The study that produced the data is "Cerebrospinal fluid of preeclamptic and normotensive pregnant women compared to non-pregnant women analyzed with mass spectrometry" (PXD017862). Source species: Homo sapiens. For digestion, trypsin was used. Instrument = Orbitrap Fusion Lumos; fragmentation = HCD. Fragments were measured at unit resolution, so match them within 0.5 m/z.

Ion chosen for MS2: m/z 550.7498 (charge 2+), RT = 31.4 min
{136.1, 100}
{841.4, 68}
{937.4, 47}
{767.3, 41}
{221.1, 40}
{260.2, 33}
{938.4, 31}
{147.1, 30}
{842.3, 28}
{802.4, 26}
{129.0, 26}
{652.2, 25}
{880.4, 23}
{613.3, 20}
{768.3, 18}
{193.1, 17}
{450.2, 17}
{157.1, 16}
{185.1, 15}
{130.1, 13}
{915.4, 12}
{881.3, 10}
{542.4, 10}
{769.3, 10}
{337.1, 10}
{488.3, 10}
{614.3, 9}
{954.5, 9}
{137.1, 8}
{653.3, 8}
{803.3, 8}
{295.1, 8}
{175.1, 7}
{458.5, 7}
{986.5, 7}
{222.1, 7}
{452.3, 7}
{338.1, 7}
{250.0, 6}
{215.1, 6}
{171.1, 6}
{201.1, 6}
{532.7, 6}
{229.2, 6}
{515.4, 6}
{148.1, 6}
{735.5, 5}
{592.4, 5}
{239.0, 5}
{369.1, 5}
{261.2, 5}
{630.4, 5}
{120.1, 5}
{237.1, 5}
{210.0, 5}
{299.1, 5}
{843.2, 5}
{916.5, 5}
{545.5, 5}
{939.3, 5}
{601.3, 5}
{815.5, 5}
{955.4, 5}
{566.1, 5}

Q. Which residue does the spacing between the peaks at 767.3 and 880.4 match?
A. The interval measures 113.1 and matches leucine or isoleucine (L/I), residue mass 113.1.

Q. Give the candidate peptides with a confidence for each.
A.
1) YGLDSDLSCK [very strong, 99%]

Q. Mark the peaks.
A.
y(1): 147.1
y(2): 250.0
y(3): 337.1
y(4): 450.2
y(6): 652.2
y(7): 767.3
y(8): 880.4
y(9): 937.4
b(2): 221.1
b(9): 954.5
y(1)-H2O: 129.0
a(2): 193.1
y(6) 13C: 653.3
y(7) 13C: 768.3
y(8) 13C: 881.3
y(9) 13C: 938.4
b(9) 13C: 955.4

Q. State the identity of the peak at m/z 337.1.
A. The ion y(3) accounts for m/z 337.1: the last 3 residues (SCK), charge 1+.